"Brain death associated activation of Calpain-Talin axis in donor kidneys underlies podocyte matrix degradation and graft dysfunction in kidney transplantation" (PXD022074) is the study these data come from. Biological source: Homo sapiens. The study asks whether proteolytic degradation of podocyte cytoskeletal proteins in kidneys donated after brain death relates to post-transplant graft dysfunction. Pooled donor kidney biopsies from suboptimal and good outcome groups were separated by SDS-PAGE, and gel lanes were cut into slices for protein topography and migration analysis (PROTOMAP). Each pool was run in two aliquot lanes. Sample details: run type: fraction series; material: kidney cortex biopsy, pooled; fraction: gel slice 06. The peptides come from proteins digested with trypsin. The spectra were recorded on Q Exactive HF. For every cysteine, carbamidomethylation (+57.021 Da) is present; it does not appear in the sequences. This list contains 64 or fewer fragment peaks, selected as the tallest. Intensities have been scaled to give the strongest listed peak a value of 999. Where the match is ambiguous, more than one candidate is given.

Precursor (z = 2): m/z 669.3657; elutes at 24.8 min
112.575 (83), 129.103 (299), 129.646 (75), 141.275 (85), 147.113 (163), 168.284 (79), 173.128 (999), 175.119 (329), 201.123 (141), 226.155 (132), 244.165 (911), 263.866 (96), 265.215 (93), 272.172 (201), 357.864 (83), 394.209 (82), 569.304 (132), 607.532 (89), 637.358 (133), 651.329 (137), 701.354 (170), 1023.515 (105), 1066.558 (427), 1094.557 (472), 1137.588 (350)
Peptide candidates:
1) SISEQRPPQAPK (very likely)
Molecular formula: C57H96N18O19
Theoretical neutral mass: 1336.7099 Da
Precursor error: +5.2 ppm
Protein match: NHS-like protein 3 (NHSL3, Q9P206)
Observed mass: 1336.717 Da
Fragment ions: 173.13 (a2+), 244.17 (y2+), 1094.56 (b10+), 1066.56 (a10+), 1137.59 (y10+), 129.10 (y1-H2O+), 701.35 (b6+), 147.11 (y1+), 201.12 (b2+), 637.36 (y6+), 226.16 (y2-H2O+), 569.30 (y10++), 1023.52 (b9+), 394.21 (internal PPQA)